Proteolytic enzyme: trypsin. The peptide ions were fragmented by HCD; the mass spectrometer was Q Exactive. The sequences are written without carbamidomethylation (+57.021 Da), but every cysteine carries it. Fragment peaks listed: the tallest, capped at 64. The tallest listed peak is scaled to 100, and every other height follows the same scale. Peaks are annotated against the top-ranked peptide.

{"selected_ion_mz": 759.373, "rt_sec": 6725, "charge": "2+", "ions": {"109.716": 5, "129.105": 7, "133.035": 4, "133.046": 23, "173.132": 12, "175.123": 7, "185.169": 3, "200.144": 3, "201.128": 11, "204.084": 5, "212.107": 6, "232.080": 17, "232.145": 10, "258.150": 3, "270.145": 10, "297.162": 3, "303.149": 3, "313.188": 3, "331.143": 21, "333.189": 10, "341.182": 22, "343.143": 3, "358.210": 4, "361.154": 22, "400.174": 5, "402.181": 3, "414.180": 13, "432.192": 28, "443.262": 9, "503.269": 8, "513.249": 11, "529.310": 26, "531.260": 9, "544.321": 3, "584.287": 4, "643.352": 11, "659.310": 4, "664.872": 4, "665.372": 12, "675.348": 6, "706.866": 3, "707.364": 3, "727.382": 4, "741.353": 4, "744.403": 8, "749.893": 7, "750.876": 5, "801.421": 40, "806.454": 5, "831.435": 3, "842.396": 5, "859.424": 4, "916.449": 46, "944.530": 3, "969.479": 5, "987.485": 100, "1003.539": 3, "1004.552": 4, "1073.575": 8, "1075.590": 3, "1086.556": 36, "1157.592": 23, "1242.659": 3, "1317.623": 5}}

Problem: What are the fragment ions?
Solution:
y3 +TGR 333.19
y5 +PV 529.31
y6 +N 643.35
y7 +T 744.40
y8 +G 801.42
y9 +D 916.45
y10 +A 987.49
y11 +V 1086.56
y12 +A 1157.59
y13 +C 1317.62
y13++ 659.31
b3 +SLC 361.15
b4 +A 432.19
b5 +V 531.26
y10-H2O 969.48
b3-H2O 343.14
b4-H2O 414.18
b5-H2O 513.25
b6-H2O 584.29
a5 503.27
internal CAV 331.14
internal CAVA 402.18

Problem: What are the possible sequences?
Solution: SLCAVADGTNPVTGR (confidence 0.99)